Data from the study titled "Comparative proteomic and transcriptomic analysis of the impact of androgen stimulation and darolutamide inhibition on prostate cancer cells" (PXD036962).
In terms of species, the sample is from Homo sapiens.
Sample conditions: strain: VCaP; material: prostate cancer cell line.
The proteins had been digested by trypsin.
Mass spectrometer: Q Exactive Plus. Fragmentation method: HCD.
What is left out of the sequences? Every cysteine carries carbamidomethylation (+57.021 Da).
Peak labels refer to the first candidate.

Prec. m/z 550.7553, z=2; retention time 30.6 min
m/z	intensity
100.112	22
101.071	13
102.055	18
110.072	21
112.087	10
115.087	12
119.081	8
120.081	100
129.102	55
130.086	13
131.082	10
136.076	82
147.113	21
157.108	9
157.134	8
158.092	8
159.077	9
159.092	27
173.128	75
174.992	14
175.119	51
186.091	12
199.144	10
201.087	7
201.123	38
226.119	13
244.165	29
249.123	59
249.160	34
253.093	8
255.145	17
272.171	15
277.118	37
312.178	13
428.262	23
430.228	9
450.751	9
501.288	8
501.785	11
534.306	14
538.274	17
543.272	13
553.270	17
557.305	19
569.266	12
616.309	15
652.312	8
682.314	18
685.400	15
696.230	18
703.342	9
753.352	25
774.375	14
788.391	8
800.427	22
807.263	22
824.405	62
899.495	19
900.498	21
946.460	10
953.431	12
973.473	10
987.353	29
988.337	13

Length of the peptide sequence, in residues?
It contains 9 residues.

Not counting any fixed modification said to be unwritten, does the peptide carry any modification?
No modification to report.

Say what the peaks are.
- y1, 175.119
- y4, 553.270
- y5, 682.314
- y6, 753.352
- y8, 953.431
- b2, 277.118
- y1-H2O, 157.108
- y1-NH3, 158.092
- a2, 249.123
- immonium Q, 101.071
- immonium E, 102.055
- immonium R-NH3, 112.087
- immonium F, 120.081
- immonium Y, 136.076

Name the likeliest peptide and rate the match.
FEAAEQSYR
Match probability: 0.99
Likely also present: SIVDKEGVPR (2+), giving b2 201.123, y2 272.171, y4 428.262, y5 557.305, y6 685.400, y7 800.427, y8 899.495